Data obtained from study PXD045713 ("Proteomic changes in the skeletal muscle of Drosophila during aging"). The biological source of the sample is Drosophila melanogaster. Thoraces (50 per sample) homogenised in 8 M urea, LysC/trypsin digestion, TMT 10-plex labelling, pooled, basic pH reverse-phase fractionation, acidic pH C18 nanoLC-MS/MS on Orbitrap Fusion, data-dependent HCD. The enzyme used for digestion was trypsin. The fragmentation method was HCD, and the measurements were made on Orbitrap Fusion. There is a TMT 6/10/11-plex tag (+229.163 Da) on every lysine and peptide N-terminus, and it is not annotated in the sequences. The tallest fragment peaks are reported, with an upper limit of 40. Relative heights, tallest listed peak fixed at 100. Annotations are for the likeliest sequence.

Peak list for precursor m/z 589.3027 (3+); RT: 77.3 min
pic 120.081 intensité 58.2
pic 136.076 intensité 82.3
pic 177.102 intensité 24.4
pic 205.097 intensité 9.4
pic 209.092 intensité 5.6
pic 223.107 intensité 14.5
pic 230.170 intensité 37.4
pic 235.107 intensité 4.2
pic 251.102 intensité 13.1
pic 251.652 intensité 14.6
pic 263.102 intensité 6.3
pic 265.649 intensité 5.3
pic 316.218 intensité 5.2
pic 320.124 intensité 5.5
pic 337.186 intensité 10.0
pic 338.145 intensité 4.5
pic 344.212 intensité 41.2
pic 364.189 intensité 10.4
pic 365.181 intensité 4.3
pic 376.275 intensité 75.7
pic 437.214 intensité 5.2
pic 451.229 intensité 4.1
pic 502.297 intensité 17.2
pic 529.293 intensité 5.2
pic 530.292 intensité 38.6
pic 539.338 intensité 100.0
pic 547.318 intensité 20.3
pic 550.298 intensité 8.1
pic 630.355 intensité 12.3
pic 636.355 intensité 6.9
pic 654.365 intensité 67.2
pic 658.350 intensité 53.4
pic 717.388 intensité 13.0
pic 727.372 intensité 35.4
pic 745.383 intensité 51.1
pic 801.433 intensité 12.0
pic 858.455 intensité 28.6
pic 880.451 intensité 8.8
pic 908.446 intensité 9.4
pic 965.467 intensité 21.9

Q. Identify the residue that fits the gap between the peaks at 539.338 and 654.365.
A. Gap 115.027: aspartate (D), residue mass 115.027.

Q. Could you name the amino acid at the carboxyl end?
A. Lysine [K].

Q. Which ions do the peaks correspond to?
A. {"y1 +K": 376.275, "y2 +Y": 539.338, "y3 +D": 654.365, "y4 +F": 801.433, "y5 +G": 858.455, "b1 +N": 344.212, "b2 +W": 530.292, "b3 +Q": 658.350, "b4 +S": 745.383, "b5 +Y": 908.446, "b6 +G": 965.467, "y3-H2O": 636.355, "b4-H2O": 727.372, "a1": 316.218, "a2": 502.297, "a3": 630.355, "a4": 717.388, "a5": 880.451, "int GF-CO": 177.102, "int GF": 205.097, "int SY-CO": 223.107, "int FD-CO": 235.107, "int SY": 251.102, "int FD": 263.102, "int GFD": 320.124, "immonium F": 120.081, "immonium Y": 136.076, "intact tag": 230.170}

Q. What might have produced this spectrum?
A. NWQSYGFDYK [99%]